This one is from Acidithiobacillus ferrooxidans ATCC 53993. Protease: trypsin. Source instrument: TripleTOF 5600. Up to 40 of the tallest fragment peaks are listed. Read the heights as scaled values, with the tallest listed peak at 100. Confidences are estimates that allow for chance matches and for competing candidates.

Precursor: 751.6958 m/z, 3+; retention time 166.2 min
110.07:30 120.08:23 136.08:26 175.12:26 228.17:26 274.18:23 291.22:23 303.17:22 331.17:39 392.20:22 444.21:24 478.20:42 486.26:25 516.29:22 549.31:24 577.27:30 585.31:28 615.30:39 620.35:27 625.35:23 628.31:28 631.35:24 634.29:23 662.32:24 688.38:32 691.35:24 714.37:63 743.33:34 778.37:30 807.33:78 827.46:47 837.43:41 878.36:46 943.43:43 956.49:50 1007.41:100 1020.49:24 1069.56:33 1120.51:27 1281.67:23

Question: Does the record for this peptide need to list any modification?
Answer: Yes. Modification list: an iTRAQ 4-plex tag on the N-terminus, oxidation on M3 and oxidation on M15.

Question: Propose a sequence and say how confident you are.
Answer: [+144.1021]-ADM[+15.9949]VDDAELLELVEM[+15.9949]EVR
Estimated probability: 99%
Alternative assignments: nothing close

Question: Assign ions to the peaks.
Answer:
y1: 175.12
y2: 274.18
a2: 303.17
b2: 331.17
b3: 478.20
b4: 577.27
y5-CH4SO: 615.30
y6-CH4SO: 714.37
b6-CH4SO: 743.33
y6: 778.37
b6: 807.33
y7-CH4SO: 827.46
b7: 878.36
b8: 1007.41
y8: 1020.49
b9: 1120.51

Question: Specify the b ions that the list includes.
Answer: b2, b3, b4, b6, b7, b8 and b9.

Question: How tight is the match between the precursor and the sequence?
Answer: The deviation from the calculated m/z of 751.6964 is -0.8 ppm.

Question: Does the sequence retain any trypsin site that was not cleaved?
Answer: No site was missed.

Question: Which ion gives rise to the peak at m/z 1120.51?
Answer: It is b9 at m/z 1120.51: the first 9 residues (ADMVDDAEL), charge 1+.